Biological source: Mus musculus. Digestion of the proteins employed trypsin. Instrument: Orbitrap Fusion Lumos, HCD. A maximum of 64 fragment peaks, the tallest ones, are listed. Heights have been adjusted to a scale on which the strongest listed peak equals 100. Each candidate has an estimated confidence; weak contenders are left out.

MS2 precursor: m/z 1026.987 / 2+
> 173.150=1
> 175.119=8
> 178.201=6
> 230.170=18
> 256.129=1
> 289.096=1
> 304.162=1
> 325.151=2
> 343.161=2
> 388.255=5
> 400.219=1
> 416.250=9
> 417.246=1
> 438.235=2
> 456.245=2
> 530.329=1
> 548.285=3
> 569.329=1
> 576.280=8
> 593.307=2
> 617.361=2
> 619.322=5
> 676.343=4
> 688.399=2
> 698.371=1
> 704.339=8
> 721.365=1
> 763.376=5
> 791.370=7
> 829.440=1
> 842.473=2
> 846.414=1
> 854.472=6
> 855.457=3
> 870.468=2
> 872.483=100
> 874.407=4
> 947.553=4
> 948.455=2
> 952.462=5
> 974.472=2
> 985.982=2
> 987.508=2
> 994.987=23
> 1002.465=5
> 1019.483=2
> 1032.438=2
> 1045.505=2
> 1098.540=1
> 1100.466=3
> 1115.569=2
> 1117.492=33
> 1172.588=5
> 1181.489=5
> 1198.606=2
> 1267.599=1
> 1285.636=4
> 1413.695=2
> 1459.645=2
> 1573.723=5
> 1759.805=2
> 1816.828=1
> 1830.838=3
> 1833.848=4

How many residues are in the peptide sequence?
The peptide has 15 residues.

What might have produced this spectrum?
1) [+229.1629]-WC[+57.0215]QSM[+15.9949]QDPSASLLER, secure

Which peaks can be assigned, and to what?
y1 = 175.12 | y2 = 304.16 | y3 = 417.25 | y4 = 530.33 | y5 = 617.36 | y6 = 688.40 | y8 = 872.48 | y9 = 987.51 | y10 = 1115.57 | b1 = 416.25 | b2 = 576.28 | b3 = 704.34 | b4 = 791.37 | b7 = 1181.49 | y3-NH3 = 400.22 | y8-H2O = 854.47 | y8-NH3 = 855.46 | y10-NH3 = 1098.54 | y11-CH4SO = 1198.61 | y12-CH4SO = 1285.64 | y13-CH4SO = 1413.70 | y14-CH4SO = 1573.72 | b5-CH4SO = 874.41 | b6-CH4SO = 1002.47 | b7-CH4SO = 1117.49 | b11-CH4SO = 1459.65 | a1 = 388.26 | a2 = 548.29 | a3 = 676.34 | a4 = 763.38 | prec-CH4SO++ = 994.99 | PSA internal = 256.13 | C[+57.0215]Q internal = 289.10 | PSAS internal = 343.16 | PSASL internal = 456.25 | PSASLL internal = 569.33 | tag ion = 230.17

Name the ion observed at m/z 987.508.
The ion y9 gives the peak at m/z 987.508; it corresponds to the last 9 residues (DPSASLLER), charge 1+.

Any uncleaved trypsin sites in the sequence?
No.

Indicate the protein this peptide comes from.
Peroxisomal carnitine O-octanoyltransferase (Crot, Q9DC50), residues 465 to 479.